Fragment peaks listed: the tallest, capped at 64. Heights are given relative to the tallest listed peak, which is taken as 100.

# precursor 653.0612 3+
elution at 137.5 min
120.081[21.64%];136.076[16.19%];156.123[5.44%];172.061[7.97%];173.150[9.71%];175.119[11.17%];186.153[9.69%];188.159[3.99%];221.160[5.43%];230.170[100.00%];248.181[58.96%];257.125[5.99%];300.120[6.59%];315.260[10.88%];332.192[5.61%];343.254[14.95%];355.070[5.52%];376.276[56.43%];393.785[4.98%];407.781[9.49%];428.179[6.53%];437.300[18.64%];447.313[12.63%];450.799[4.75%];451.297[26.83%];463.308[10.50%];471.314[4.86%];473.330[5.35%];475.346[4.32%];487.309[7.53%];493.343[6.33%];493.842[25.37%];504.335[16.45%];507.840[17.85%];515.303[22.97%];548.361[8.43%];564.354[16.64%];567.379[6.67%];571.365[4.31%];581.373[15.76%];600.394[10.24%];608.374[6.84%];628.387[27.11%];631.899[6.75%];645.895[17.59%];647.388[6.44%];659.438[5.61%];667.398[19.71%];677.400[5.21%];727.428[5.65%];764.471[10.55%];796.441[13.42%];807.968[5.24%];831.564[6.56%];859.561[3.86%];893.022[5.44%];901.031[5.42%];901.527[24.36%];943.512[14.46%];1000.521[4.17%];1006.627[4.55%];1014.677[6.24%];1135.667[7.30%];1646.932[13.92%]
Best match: (tmt)-LK(tmt)NSLFEYQK(tmt) (confidence 0.99)
Modifications: a TMT 6/10/11-plex tag on the N-terminus, a TMT 6/10/11-plex tag on K2 and a TMT 6/10/11-plex tag on K10
Elemental formula: C83[13C]12H152N17[15N]3O23
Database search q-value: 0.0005
Organism: Homo sapiens
Matched peaks: 120.081 -> imm. F | 136.076 -> imm. Y | 230.170 -> whole tag | 315.260 -> a1 | 343.254 -> b1 | 376.276 -> y1 | 407.781 -> b3^2 | 451.297 -> b4^2 | 487.309 -> y2-NH3 | 504.335 -> y2 | 507.840 -> b5^2 | 581.373 -> b6^2 | 645.895 -> b7^2 | 647.388 -> p-NH3^3 | 667.398 -> y3 | 727.428 -> b8^2 | 796.441 -> y4 | 807.968 -> y9^2 | 943.512 -> y5 | 1014.677 -> b5

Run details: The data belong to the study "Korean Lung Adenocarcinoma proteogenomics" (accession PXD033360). Species sampled: Homo sapiens. The proteins had been digested by trypsin. MS instrument: Q Exactive | fragmentation: HCD.